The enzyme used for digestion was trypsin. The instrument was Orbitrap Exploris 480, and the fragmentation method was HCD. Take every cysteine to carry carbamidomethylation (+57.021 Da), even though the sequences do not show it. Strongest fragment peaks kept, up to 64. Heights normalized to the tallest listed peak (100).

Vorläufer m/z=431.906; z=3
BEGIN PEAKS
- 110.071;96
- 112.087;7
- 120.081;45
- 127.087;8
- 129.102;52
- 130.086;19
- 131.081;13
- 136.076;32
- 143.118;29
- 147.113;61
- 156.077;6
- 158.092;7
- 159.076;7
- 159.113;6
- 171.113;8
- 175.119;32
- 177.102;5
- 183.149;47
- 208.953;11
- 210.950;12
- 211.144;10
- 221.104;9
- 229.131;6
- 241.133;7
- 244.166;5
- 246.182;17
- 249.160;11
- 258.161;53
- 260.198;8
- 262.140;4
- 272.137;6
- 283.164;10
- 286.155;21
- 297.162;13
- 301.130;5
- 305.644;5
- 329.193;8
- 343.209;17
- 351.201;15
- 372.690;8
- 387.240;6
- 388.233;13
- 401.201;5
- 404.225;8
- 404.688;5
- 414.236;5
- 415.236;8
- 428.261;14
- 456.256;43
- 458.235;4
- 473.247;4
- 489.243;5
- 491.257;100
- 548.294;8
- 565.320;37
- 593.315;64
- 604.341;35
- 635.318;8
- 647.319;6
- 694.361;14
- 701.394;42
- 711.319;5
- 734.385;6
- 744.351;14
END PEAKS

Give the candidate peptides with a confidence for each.
1) RDIAHPISSAAR | confident

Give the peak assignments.
H immonium at 110.071 | R-NH3 immonium at 112.087 | y1-NH3 at 158.092 | y1 at 175.119 | y2-NH3 at 229.131 | b2 at 272.137 | b5^2 at 297.162 | y7^2 at 351.201 | y4 at 404.225 | a4 at 428.261 | b4 at 456.256 | y5-H2O at 473.247 | y5 at 491.257 | a5 at 565.320 | b5 at 593.315 | y6 at 604.341 | y7 at 701.394

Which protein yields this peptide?
Putative septation protein SpoVG (spoVG, A0A857DDQ2), residues 58 to 69.

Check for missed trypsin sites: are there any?
The count is 1, after R1.